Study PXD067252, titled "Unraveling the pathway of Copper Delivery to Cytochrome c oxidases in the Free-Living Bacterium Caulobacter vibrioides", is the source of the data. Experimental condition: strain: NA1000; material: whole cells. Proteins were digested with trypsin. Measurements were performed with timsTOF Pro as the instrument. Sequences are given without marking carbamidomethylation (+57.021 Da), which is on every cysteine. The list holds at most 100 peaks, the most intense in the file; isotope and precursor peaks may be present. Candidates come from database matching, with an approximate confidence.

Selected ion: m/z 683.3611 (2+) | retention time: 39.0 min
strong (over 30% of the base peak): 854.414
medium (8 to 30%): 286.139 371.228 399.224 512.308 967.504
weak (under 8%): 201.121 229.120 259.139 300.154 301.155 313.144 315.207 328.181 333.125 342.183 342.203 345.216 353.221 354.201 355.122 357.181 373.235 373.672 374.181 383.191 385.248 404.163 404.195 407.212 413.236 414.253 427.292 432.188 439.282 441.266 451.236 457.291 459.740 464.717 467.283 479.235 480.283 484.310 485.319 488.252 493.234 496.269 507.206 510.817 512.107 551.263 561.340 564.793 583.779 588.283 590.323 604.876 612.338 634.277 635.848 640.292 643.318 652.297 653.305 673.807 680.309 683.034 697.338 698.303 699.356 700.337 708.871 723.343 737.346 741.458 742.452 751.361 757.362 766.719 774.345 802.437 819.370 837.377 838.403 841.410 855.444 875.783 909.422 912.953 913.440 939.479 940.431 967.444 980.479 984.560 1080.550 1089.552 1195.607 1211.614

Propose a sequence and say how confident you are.
1. VADLIPGGGYFTR 0.99

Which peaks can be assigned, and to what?
y5 (643.318); y6 (700.337); y7 (757.362); y8 (854.414); y9 (967.504); y11 (1195.607); b3 (286.139); b4 (399.224); b5 (512.308); y2-NH3 (259.139); a4 (371.228); a5 (484.310); internal-DL-CO (201.121); internal-DL (229.120); internal-ADL (300.154); internal-DLI (342.203); internal-ADLI (413.236); internal-PGGGY (432.188)

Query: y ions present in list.
y5, y6, y7, y8, y9 and y11.

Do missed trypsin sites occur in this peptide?
None.

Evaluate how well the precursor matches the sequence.
We calculate m/z 683.3617, so the error is -0.9 ppm.